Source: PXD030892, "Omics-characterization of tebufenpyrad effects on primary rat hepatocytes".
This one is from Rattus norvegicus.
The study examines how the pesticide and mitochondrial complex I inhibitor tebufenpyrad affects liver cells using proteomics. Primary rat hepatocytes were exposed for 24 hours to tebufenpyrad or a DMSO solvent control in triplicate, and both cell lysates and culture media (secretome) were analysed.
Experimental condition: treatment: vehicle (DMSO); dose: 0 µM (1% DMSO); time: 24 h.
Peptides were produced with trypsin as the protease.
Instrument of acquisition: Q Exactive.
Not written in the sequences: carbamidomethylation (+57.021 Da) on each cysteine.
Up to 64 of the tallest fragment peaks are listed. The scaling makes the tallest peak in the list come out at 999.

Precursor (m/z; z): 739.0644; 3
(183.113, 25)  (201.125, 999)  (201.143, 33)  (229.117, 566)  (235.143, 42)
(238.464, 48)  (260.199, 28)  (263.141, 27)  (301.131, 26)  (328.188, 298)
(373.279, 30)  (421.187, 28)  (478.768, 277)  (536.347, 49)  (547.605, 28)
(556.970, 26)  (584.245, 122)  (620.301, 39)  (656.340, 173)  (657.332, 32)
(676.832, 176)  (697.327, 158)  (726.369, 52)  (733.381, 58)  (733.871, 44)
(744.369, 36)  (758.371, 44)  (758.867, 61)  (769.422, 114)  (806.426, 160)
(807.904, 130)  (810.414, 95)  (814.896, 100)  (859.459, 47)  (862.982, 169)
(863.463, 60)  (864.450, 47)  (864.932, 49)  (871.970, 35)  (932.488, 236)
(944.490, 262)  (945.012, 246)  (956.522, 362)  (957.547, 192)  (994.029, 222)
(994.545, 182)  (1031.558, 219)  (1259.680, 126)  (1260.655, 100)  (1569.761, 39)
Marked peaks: [(201.125, "a2"), (229.117, "b2"), (235.143, "int(VY-CO)"), (260.199, "y2"), (263.141, "int(VY)"), (301.131, "int(HY)"), (328.188, "b3"), (373.279, "y3"), (421.187, "int(PGEH)"), (478.768, "y8^2+"), (536.347, "y4"), (584.245, "int(PGEHY)"), (697.327, "int(PGEHYI)"), (733.381, "parent-NH3^3+"), (806.426, "y14^2+"), (859.459, "y7"), (862.982, "y15^2+"), (944.490, "y16^2+"), (956.522, "y8"), (994.029, "y17^2+"), (1259.680, "b11")]
Ranked matches:
1. DIVYIGLRDVDPGEHYIIK	very high, 99%
Modified residues: none
Calculated monoisotopic mass: 2214.1685 Da
Precursor mass error: +1.3 ppm
Matched intensity: 60%
Bond coverage: 9 of 18
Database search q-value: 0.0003
Source protein: Arginase-1 (Arg1, P07824)
Position in protein: 173-191
Protein's organism: Rattus norvegicus
Measured neutral mass: 2214.171 Da